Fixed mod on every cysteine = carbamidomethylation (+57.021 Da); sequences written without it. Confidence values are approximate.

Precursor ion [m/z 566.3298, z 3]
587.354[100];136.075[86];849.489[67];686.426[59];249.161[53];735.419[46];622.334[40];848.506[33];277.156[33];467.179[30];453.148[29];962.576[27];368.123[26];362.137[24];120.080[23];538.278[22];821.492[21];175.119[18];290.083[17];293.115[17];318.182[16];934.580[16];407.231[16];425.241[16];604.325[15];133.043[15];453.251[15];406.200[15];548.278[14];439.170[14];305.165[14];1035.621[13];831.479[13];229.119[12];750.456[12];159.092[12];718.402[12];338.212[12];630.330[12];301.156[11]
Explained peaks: 175.119: y1, 587.354: y5, 686.426: y6, 849.489: y7, 425.241: y7^2, 962.576: y8, 622.334: b6, 735.419: b7, 848.506: b8, 604.325: b6-H2O, 718.402: b7-NH3, 831.479: b8-NH3, 249.161: internal-LY-CO, 277.156: internal-LY, 136.075: immonium Y
Best hit: QHGVTVILYVGEILR 90%
Modifications: none
Calculated monoisotopic mass: 1695.9672 Da
Mass error: +0.2 ppm
Backbone bonds with an ion: 6 of 14
Measured neutral mass: 1695.968 Da
Residues the ladder does not order: Q1-V6, G11-L14

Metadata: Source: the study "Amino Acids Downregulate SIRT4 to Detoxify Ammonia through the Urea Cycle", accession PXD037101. The sample analysed here came from Mus musculus. The study asks how amino acids regulate ammonia removal and shows that SIRT4 removes lysine carbamylation from ornithine transcarbamylase (OTC K307) to inactivate it. These two runs are carbamyl-lysine-enriched peptide analyses of mouse liver, used to screen for carbamylated proteins. Sample details: material: liver; extract: carbamyl-lysine peptide immunoenrichment. Protein digestion was performed with trypsin. Setup: Orbitrap Fusion Lumos, HCD.